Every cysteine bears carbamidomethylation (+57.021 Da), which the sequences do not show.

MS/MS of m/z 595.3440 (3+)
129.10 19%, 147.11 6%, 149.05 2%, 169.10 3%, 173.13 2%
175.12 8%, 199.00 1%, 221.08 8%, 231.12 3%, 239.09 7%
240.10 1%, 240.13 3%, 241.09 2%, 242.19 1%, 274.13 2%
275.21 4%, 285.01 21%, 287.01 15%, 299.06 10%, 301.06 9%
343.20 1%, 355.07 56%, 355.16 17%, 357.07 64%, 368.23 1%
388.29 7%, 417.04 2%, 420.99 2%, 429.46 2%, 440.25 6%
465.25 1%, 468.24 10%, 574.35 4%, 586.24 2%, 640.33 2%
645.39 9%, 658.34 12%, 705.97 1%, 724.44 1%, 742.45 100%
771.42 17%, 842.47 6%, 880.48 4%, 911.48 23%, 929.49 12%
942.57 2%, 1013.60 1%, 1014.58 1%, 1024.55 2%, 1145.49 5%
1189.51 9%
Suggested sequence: KELEASLASLPAADIKK [0.99]
Modified residues: none | Elemental formula: C79H138N20O26 | Calculated monoisotopic mass: 1783.0091 Da | Share of listed intensity explained: 51% | Protein: Uncharacterized protein (NVIE_004270, A0A060HN22) | Location: 225-241 | Organism: Nitrososphaera viennensis | Precursor neutral mass: 1783.010 Da
Explained peaks: 129.10 [y(1)-18]; 147.11 [y(1)]; 169.10 [PA internal]; 240.13 [b(2)-18]; 242.19 [IK internal]; 275.21 [y(2)]; 343.20 [ASLA internal]; 355.16 [PAAD internal]; 388.29 [y(3)]; 465.25 [b(9)(2+)]; 468.24 [PAADI internal]; 574.35 [y(5)]; 640.33 [b(6)-18]; 645.39 [y(6)]; 658.34 [b(6)]; 724.44 [y(7)-18]; 742.45 [y(7)]; 771.42 [b(7)]; 842.47 [b(8)]; 911.48 [b(9)-18]; 929.49 [b(9)]; 942.57 [y(9)]; 1013.60 [y(10)]

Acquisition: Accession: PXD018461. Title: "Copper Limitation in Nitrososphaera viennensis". Material from Nitrososphaera viennensis EN76 was analysed. Conditions of this sample: strain: EN76; material: cells; treatment: copper limitation (TETA chelator); time: 13 days; extract: TRIzol protein extract. The peptides result from digestion with trypsin. Run on Q Exactive Plus. Fragments with a clear isotope pattern were recalculated as singly charged ions.